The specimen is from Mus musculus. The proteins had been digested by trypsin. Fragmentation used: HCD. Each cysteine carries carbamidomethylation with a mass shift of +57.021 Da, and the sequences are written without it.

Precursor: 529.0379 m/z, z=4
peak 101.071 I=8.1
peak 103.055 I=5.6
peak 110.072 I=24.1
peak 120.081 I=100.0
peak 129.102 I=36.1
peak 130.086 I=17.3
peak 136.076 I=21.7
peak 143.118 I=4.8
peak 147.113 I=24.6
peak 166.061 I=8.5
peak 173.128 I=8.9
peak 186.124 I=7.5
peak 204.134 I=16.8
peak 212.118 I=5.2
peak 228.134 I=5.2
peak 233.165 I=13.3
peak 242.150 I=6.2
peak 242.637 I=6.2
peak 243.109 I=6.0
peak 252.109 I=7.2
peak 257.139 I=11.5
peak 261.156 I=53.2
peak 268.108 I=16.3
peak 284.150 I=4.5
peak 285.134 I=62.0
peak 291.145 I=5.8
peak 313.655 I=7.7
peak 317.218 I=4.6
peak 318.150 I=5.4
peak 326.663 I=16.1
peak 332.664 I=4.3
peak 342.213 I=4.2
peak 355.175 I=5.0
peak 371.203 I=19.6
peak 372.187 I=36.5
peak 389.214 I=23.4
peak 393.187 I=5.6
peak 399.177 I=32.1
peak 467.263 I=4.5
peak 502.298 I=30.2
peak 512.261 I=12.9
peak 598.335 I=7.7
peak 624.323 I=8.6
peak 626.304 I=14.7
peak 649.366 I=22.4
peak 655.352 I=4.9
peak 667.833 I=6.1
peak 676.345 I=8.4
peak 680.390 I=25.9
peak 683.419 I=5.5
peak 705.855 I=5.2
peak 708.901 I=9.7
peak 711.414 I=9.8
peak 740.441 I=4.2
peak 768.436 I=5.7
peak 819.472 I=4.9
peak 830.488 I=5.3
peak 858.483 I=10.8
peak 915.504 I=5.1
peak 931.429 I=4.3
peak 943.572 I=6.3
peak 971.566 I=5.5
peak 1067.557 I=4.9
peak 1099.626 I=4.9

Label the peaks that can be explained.
101.071 imm(Q), 110.072 imm(H), 120.081 imm(F), 129.102 y1-H2O, 130.086 y1-NH3, 147.113 y1, 186.124 y2-H2O, 204.134 y2, 228.134 internal-NL, 242.150 internal-LQ, 243.109 internal-NAG, 252.109 internal-HN, 257.139 a2, 261.156 y3, 285.134 b2, 313.655 b5 2+, 371.203 y4-H2O, 372.187 y4-NH3, 389.214 y4, 399.177 b3, 502.298 y5, 512.261 b4, 626.304 b5, 649.366 y6, 667.833 b13-NH3 2+, 676.345 b13 2+, 680.390 y13 2+, 708.901 y14 2+, 819.472 y8

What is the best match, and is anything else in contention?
{"FHNLNAGPSRTVGLFLQGGK": "99%"}

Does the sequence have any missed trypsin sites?
Uncut after R10; total 1.

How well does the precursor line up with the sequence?
Using the theoretical m/z of 529.0380, one obtains an error of -0.2 ppm.

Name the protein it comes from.
Glycerol-3-phosphate dehydrogenase, mitochondrial (Gpd2, Q64521), residues 454 to 473.